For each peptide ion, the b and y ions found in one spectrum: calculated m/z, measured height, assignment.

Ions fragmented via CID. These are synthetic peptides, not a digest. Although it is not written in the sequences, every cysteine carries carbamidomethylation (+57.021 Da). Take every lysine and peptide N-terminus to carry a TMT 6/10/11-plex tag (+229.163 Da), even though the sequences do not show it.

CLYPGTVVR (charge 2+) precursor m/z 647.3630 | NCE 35
237.655   90 y4++; 274.187   20 y2; 314.692   10 y6++;
373.256   30 y3; 390.201   540 b1; 452.766   80 y8++;
474.303   20 y4; 503.285   490 b2; 531.325   50 y5;
628.378   770 y6; 666.348   1000 b3; 763.401   20 b4;
791.441   480 y7; 820.422   100 b5; 904.525   560 y8;
921.470   230 b6; 1020.539   330 b7; 1119.607   390 b8

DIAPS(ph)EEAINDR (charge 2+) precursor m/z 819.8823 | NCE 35
290.146   10 y2; 345.197   400 b1; 359.180   20 y6++;
404.189   90 y3; 458.281   360 b2; 507.200   30 y8++;
517.273   70 y4; 529.318   1000 b3; 555.727   20 y9++;
588.310   380 y5; 591.245   40 y10++; 626.371   30 b4;
647.787   40 y11++; 717.353   450 y6; 793.369   120 b5;
846.395   340 y7; 922.412   150 b6; 1013.394   560 y8;
1051.455   120 b7; 1110.446   450 y9; 1122.492   40 b8;
1181.483   90 y10; 1235.576   70 b9; 1294.568   120 y11;
1349.619   30 b10; 1464.646   210 b11

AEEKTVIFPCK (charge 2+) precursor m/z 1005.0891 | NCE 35
301.207   10 b1; 376.276   200 y1; 430.250   60 b2;
447.259   10 y5++; 496.794   10 y6++; 536.306   50 y2;
559.292   120 b3; 615.379   60 b7++; 633.359   1000 y3;
688.913   90 b8++; 725.946   210 y8++; 780.428   700 y4;
790.468   230 y9++; 817.455   60 b10++; 854.989   50 y10++;
893.512   250 y5; 916.550   130 b4; 992.580   40 y6;
1017.598   110 b5; 1093.628   220 y7; 1116.667   360 b6;
1229.751   650 b7; 1376.819   850 b8; 1450.886   70 y8;
1579.928   40 y9; 1633.902   90 b10

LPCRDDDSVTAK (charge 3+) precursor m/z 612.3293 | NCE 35
343.254   120 b1; 376.276   90 y1; 378.723   30 b4++;
436.237   100 b5++; 440.307   10 b2; 447.313   100 y2;
493.750   410 b6++; 548.361   190 y3; 551.263   1000 b7++;
594.779   60 b8++; 600.338   50 b3; 644.314   70 b9++;
647.429   50 y4; 694.838   40 b10++; 730.356   40 b11++;
734.461   470 y5; 746.867   370 y11++; 849.488   160 y6;
964.515   30 y7; 1079.542   10 y8; 1101.520   20 b7